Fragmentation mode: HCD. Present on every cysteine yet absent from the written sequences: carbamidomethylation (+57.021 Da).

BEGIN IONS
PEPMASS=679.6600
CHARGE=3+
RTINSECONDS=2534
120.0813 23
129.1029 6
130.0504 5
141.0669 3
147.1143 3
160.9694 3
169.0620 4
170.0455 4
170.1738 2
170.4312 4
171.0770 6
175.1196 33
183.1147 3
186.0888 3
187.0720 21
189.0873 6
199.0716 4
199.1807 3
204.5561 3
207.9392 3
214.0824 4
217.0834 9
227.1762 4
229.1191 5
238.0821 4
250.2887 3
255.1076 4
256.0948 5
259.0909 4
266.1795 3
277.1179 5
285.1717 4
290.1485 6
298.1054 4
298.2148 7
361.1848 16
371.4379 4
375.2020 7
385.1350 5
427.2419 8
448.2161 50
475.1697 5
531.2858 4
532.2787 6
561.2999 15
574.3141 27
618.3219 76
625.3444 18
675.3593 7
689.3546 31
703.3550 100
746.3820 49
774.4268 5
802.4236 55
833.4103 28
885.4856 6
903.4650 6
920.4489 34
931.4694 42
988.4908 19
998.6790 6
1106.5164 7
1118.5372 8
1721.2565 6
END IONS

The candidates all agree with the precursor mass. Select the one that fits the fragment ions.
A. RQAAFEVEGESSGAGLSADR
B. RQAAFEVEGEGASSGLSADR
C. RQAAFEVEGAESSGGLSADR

A, which is RQAAFEVEGESSGAGLSADR.

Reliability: 99%
Peaks accounted for:
ion	m/z
b6	703.3550
y6	618.3219
b7	802.4236
y4	448.2161
y8	746.3820
b8	931.4694
y10	920.4489
y1	175.1196
y7	689.3546
y9	833.4103
b5	574.3141
immonium F	120.0813
int EG	187.0720
b9	988.4908
y3	361.1848
y5	561.2999
int ES	217.0834
b4	427.2419
y12	1106.5164
a6	675.3593
int ES-28	189.0873
y2	290.1485
int FE	277.1179
int EV	229.1191
a7	774.4268
int ES-18	199.0716
int EG-18	169.0620
b2	285.1717
int GAG	186.0888